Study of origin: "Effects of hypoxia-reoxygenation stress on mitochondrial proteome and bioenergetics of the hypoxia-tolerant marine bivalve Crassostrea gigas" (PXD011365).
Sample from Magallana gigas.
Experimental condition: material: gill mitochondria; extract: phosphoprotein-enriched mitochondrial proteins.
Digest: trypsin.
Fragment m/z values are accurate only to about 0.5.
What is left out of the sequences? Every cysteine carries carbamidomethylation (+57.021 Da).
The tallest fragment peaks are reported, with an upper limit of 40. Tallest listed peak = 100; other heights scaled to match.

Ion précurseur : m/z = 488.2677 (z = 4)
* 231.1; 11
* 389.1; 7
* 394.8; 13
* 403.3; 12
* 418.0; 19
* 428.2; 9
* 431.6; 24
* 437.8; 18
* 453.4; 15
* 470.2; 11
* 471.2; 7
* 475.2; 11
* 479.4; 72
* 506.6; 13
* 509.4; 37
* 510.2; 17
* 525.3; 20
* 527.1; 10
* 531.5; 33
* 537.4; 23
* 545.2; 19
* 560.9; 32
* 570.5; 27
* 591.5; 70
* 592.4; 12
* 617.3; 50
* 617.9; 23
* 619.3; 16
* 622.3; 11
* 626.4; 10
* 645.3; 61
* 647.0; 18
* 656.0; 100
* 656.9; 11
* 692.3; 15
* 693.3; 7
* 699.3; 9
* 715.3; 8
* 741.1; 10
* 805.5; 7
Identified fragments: y8++ = 453.4 | y10++ +YL = 591.5 | y10+++ = 394.8 | y11++ +E = 656.0 | y11+++ = 437.8 | y13++ +GL = 741.1 | y14++ +E = 805.5 | y14+++ = 537.4 | y15+++ +V = 570.5 | b4 = 470.2 | b5 +G = 527.1 | b12++ = 699.3 | b6-H2O = 622.3 | b11-H2O++ = 626.4 | b5-H2O or y9++ = 509.4
Best hit: QLVEGLEYLHSQGIVHK
Reliability: secure
Explained intensity: 41%; Bond coverage: 8 of 16; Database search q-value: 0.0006; Measured neutral mass: 1949.042 Da; Residues the ladder does not order: Q1-L2, Y8-L9, H10-Q12, G13-K17